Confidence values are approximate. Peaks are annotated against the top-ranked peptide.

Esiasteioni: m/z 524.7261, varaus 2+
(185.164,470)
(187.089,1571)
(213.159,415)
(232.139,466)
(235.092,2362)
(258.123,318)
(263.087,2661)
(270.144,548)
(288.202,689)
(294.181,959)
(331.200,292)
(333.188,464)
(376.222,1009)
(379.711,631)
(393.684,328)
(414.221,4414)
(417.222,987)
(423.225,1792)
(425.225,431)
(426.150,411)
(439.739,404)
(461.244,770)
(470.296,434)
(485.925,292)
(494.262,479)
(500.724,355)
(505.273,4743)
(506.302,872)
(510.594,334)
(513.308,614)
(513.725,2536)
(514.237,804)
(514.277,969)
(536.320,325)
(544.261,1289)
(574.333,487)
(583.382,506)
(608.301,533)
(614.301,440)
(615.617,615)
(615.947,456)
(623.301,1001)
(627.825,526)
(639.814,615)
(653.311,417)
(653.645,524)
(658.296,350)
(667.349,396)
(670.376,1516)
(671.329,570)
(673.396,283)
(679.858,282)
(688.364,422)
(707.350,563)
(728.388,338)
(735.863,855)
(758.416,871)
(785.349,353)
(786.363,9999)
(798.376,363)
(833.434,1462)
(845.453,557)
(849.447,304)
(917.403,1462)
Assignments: y4 494.262; y5 623.301; y6 786.363; y6++ 393.684; y7 917.403; b2 263.087; b3 426.150; a2 235.092
Candidate: MMYEFAEK (confidence 95%)
Modifications: none | Monoisotopic mass: 1047.4405 Da | Precursor mass error: -2.8 ppm | Intensity explained: 29% | Measured neutral mass: 1047.438 Da | Residues the ladder does not order: F5-K8

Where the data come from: Digestion was done with trypsin. Fragmentation was carried out by CID, with LTQ Orbitrap Velos as the instrument.